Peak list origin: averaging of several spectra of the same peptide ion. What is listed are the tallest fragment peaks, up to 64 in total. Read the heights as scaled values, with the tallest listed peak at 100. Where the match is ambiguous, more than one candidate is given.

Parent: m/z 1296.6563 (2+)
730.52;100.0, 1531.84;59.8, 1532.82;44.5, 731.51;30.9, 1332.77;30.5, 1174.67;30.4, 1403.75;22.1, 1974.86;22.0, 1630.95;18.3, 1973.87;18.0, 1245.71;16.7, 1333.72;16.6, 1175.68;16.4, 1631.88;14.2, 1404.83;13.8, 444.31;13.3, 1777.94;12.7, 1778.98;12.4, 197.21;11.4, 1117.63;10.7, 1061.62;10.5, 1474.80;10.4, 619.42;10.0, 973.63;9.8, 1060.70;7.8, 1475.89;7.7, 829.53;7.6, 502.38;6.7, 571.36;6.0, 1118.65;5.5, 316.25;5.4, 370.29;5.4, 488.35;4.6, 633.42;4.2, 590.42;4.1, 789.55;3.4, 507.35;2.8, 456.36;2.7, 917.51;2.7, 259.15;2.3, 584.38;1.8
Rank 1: GVSDIFPVFVGAASAGGSGSVPGSGGTVR
Confidence: 0.99
Modifications: none
Chemical formula: C113H178N32O38
Explained intensity: 76%
Bonds covered: 15 of 28
Stretches of unproven order: G1-F6, P7-V8, G19-S20, G23-R29
Explained peaks:
a5: 444.31
b6: 619.42
y7: 633.42
y8: 730.52
y8 13C: 731.51
y9: 829.53
y11: 973.63
y12: 1060.70
b10: 1061.62
y13: 1117.63
b11: 1118.65
y14: 1174.67
y14 13C: 1175.68
y15: 1245.71
y16: 1332.77
y16 13C: 1333.72
y17: 1403.75
y17 13C: 1404.83
y18: 1474.80
y19: 1531.84
y20: 1630.95
y20 13C: 1631.88
y21: 1777.94
y21 13C: 1778.98

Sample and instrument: In terms of species, the sample is from Zea mays. Fragmented by HCD. Fragments were measured at unit resolution, so match them within 0.5 m/z.